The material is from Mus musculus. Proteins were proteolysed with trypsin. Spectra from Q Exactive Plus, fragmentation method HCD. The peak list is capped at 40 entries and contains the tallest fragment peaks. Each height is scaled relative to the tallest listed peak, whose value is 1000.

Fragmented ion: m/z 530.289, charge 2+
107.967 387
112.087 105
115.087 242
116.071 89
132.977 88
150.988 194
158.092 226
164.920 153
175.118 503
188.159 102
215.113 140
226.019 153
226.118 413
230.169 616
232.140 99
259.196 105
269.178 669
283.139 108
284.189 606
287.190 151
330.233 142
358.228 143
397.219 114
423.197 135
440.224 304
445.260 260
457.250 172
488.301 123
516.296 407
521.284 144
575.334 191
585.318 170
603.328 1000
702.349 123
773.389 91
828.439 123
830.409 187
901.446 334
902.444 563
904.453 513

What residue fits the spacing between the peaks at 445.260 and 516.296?
Here the gap is 71.036, a match for alanine (A) with its residue mass of 71.037.

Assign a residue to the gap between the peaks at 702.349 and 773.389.
Subtraction gives 71.040, which matches the residue mass of alanine (A) (71.037).

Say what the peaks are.
y(1) at 175.118, y(2) at 232.140, y(4) at 457.250, y(7) at 702.349, y(8) at 773.389, b(1) at 287.190, b(2) at 358.228, b(3) at 445.260, b(4) at 516.296, b(5) at 603.328, b(7) at 828.439, y(1)-NH3 at 158.092, y(2)-NH3 at 215.113, y(4)-NH3 at 440.224, b(5)-H2O at 585.318, a(1) at 259.196, a(2) at 330.233, a(4) at 488.301, a(5) at 575.334, p-H2O²⁺ at 521.284, int. PQ at 226.118, int. PQG at 283.139, immonium R-NH3 at 112.087, intact tag at 230.169

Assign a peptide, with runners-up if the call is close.
1. (tmt)-GASASPQGR, 99%

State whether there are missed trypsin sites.
Zero.